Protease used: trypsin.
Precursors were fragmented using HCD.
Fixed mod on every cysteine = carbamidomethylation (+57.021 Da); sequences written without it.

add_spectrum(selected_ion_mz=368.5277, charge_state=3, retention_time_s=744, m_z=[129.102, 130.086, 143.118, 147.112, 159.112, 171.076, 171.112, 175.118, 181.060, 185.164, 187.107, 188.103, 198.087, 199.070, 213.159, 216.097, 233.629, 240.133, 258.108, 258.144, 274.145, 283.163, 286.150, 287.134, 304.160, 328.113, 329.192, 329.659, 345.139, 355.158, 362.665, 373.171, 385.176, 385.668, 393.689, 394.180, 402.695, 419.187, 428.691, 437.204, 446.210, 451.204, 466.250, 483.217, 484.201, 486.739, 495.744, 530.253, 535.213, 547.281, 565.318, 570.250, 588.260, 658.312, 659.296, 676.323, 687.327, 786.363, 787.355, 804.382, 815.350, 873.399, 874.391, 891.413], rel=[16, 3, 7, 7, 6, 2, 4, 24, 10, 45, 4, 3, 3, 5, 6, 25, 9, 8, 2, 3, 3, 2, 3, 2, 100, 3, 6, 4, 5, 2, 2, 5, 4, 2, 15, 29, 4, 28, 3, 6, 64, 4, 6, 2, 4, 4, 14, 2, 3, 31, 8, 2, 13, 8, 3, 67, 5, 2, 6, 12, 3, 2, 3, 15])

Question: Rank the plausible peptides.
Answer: LVSQEKDER (firm)

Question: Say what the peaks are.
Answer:
  159.112 internal VS-CO
  175.118 y1
  185.164 a2
  187.107 internal VS
  188.103 internal SQ-CO
  198.087 internal SQ-H2O
  213.159 b2
  216.097 internal SQ
  240.133 internal EK-H2O
  258.108 internal QE
  258.144 internal EK
  274.145 y4 2+
  286.150 y2-H2O
  287.134 y2-NH3
  304.160 y2
  329.659 y5-H2O 2+
  345.139 internal SQE
  355.158 internal EKD-H2O
  373.171 internal EKD
  393.689 y6-H2O 2+
  394.180 y6-NH3 2+
  402.695 y6 2+
  419.187 y3
  437.204 y7-H2O 2+
  446.210 y7 2+
  486.739 y8-H2O 2+
  495.744 y8 2+
  530.253 y4-NH3
  547.281 y4
  658.312 y5-H2O
  659.296 y5-NH3
  676.323 y5
  786.363 y6-H2O
  787.355 y6-NH3
  804.382 y6
  873.399 y7-H2O
  874.391 y7-NH3
  891.413 y7

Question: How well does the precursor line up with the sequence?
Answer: theoretical_mz=368.5279; error=-0.5 ppm.

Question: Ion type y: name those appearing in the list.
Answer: y1, y2, y3, y4, y5, y6, y7 and y8.

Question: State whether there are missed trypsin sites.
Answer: Uncut after K6; total 1.